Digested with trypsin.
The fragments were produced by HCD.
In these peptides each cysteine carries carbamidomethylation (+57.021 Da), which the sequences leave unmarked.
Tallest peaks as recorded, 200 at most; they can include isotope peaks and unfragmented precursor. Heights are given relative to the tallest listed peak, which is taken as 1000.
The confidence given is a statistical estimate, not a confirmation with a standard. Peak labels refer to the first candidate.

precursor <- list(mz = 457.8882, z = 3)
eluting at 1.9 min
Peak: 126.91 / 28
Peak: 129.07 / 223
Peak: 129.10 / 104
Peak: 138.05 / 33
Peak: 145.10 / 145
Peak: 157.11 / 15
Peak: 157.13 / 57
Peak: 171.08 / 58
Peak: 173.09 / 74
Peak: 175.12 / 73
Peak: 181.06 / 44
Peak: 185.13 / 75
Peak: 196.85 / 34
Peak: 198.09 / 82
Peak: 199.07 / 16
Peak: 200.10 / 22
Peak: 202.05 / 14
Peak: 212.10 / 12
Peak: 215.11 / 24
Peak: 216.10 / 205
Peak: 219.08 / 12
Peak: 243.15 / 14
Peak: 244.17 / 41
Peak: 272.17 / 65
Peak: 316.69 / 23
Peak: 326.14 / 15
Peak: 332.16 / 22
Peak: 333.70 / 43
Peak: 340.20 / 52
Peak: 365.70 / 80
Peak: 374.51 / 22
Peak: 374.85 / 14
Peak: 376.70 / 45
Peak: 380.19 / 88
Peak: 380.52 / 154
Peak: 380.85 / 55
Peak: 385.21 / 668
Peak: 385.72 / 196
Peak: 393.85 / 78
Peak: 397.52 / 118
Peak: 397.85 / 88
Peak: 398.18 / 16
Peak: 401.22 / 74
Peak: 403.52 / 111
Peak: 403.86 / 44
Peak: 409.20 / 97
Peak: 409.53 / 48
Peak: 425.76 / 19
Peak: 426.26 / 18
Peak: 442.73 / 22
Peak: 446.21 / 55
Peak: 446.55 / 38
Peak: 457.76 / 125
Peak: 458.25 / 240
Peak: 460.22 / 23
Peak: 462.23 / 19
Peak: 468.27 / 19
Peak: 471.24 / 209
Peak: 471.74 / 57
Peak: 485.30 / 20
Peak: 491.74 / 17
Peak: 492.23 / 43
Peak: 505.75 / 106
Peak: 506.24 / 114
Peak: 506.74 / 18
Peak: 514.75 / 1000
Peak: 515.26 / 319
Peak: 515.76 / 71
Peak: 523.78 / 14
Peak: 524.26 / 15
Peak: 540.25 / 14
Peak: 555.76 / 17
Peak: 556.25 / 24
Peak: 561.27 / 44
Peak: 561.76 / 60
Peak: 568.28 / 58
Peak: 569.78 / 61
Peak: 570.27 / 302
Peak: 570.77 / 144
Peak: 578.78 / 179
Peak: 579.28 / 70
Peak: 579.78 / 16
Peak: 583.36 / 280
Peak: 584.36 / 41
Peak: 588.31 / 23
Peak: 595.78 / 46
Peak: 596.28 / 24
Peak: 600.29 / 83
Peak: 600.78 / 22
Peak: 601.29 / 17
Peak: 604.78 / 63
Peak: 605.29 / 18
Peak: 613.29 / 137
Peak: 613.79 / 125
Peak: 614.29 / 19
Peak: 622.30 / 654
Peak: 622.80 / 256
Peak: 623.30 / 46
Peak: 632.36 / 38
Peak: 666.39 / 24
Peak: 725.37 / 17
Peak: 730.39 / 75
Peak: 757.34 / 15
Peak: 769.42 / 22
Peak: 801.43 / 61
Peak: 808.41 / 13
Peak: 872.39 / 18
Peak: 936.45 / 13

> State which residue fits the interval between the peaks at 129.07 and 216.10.
For a gap of 87.03, the match is serine (S), with residue mass 87.03.

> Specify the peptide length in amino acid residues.
Its length is 13 residues.

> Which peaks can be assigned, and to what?
y1 175.12 | y2 272.17 | y4 485.30 | y4²⁺ 243.15 | y5 632.36 | y5²⁺ 316.69 | y6 769.42 | y6²⁺ 385.21 | y7²⁺ 442.73 | y8²⁺ 471.24 | y9²⁺ 514.75 | y10²⁺ 578.78 | y11²⁺ 622.30 | b2 129.07 | b3 216.10 | y1-H2O 157.11 | y4-NH3 468.27 | y6-NH3²⁺ 376.70 | y8-H2O²⁺ 462.23 | y9-H2O²⁺ 505.75 | y9-NH3²⁺ 506.24 | y10-H2O²⁺ 569.78 | y10-NH3²⁺ 570.27 | y11-H2O²⁺ 613.29 | b3-H2O 198.09 | b4-H2O 326.14 | internal FGRP 458.25 | y6²⁺ M+1 385.72 | y8²⁺ M+1 471.74 | y9-NH3²⁺ M+1 506.74 | y9²⁺ M+1 515.26 | y9²⁺ M+2 515.76 | y10-NH3²⁺ M+1 570.77 | y10²⁺ M+1 579.28 | y10²⁺ M+2 579.78 | y11-H2O²⁺ M+1 613.79 | y11-H2O²⁺ M+2 614.29 | y11²⁺ M+1 622.80 | y11²⁺ M+2 623.30

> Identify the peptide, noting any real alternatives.
GASQSGDHFGRPR - very strong
Likely interfering peptide: IAM[+15.9949]PNKPK, 2+, precursor 457.76. Ions: b2 185.13 | y2 244.17 | b3 332.16 | y5 583.36 | y6 730.39 | y7 801.43